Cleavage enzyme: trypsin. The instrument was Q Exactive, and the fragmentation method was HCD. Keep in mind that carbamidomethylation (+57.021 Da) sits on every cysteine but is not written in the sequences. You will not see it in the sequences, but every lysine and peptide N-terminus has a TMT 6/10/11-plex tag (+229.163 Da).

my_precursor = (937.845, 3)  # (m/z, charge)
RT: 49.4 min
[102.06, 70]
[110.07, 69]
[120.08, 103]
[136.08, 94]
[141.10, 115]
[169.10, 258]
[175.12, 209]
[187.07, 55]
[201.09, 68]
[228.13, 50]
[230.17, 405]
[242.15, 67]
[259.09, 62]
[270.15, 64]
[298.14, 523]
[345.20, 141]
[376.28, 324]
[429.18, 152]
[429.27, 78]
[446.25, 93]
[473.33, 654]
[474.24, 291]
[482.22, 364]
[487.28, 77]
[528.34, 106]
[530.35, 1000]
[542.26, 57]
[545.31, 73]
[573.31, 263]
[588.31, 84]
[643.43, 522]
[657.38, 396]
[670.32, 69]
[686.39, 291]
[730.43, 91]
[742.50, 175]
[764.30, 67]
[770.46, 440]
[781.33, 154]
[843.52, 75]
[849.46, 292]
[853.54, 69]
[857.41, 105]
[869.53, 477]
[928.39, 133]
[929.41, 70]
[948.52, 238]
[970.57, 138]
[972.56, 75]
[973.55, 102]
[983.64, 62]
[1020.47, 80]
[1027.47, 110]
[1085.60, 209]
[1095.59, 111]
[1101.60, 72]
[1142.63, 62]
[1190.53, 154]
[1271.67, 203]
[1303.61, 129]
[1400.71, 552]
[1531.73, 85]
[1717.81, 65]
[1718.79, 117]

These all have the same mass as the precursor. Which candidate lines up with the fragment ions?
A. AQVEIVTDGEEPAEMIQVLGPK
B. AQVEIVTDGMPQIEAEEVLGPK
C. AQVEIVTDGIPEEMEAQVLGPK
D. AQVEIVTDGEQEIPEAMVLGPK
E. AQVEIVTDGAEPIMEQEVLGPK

(A)
Count the b and y ions that match: 16 for A, 13 for B, 13 for C, 14 for D and 13 for E.

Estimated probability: 99%
Explained peaks: y1 = 376.28; y2 = 473.33; y3 = 530.35; y4 = 643.43; y5 = 742.50; y7 = 983.64; b2 = 429.27; b3 = 528.34; b4 = 657.38; b5 = 770.46; b6 = 869.53; b7 = 970.57; b8 = 1085.60; b9 = 1142.63; b10 = 1271.67; b11 = 1400.71; y6-NH3 = 853.54; internal PA-CO = 141.10; internal PA = 169.10; internal GE = 187.07; internal AE = 201.09; internal QV = 228.13; internal IQ = 242.15; internal EE = 259.09; internal EPA = 298.14; internal PAEM = 429.18; internal PAEMI = 542.26; internal PAEMIQ = 670.32; imm. E = 102.06; cleaved tag = 230.17